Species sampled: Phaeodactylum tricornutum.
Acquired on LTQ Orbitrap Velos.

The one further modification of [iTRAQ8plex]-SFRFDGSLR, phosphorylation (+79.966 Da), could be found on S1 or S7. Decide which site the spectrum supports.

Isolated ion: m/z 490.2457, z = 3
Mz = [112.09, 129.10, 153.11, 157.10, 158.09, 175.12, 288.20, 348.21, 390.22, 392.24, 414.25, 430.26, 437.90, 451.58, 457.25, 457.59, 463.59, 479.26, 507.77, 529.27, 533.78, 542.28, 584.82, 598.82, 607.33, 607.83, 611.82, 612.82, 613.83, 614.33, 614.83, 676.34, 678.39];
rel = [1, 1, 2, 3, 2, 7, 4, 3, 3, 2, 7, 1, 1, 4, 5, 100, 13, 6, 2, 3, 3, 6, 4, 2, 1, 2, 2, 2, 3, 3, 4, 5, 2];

The site is S7: [iTRAQ8plex]-SFRFDGS[Phospho]LR. Take b3^2 at 348.21, b1 at 392.24 and b5^2 at 479.26: this evidence fits S7 and not S1.

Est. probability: 99%
Assignments:
* 457.59 = precursor-98^3
* 414.25 = y4-98
* 175.12 = y1
* 542.28 = b7-98^2
* 479.26 = b5^2
* 676.34 = y6-98
* 288.20 = y2
* 529.27 = y5-98
* 348.21 = b3^2
* 598.82 = b8-98^2
* 392.24 = b1
* 158.09 = y1-17
* 678.39 = b3-17
* 507.77 = b6^2
* 112.09 = imm(R-17)